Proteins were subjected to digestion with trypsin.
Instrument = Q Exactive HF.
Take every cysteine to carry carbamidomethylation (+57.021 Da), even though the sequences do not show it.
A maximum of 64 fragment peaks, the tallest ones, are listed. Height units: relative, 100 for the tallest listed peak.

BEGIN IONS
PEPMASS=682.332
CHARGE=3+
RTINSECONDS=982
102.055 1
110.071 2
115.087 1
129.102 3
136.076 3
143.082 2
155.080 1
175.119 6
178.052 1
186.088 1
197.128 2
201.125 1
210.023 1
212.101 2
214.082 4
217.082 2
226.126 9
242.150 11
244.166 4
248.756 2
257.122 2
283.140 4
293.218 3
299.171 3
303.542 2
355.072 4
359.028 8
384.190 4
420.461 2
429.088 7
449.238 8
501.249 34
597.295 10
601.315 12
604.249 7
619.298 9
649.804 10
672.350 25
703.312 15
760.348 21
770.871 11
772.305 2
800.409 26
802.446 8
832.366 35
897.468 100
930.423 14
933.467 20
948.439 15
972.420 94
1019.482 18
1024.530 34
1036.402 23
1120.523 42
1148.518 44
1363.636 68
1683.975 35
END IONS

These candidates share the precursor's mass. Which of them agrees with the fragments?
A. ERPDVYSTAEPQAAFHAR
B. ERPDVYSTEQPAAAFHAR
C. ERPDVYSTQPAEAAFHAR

Option A: ERPDVYSTAEPQAAFHAR. Number of matched b and y ions: 11 for A, 6 for B and 6 for C.

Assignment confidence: confident
What each peak is:
  102.055 a1
  110.071 imm(H)
  136.076 imm(Y)
  175.119 y1
  449.238 y8²⁺
  597.295 b5
  601.315 y5
  672.350 y6
  760.348 b6
  800.409 y7
  897.468 y8
  930.423 b8-H2O
  948.439 b8
  1019.482 b9
  1120.523 a10
  1148.518 b10